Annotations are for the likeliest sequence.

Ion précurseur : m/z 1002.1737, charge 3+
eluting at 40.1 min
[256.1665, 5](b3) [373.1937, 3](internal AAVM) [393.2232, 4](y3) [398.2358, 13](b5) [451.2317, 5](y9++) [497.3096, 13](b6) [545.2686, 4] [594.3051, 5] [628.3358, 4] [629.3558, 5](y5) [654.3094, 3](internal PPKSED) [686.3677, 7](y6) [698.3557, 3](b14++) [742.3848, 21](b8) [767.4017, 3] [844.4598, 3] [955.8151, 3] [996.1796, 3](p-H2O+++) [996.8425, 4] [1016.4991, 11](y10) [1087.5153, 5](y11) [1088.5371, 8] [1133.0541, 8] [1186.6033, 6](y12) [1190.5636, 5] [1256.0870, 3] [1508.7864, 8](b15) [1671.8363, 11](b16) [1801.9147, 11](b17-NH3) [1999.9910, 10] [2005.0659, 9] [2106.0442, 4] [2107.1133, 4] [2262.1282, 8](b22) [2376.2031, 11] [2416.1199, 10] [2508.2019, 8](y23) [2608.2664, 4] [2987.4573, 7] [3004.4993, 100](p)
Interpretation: AALAAVMNPPKSEDLYFVADGTGGHVFAR
Confidence: 99%
Modified residues: none
Precursor error: +2.7 ppm
Bonds covered: 15 of 28
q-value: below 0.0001
Protein's organism: Caulobacter vibrioides
Stretches of unproven order: A1-L3, M7-N8, P9-D14, G21-T22, H25-V26, F27-R29

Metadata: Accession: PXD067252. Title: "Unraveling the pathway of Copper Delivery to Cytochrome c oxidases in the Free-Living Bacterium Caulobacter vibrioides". Derived from Caulobacter vibrioides NA1000. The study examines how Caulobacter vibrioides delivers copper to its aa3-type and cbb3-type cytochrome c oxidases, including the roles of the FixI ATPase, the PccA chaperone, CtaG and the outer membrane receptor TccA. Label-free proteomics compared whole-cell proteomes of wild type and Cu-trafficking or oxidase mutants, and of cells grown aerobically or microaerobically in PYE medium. Sample details: strain: NA1000; material: whole cells. The protease used was trypsin. Instrument: timsTOF Pro.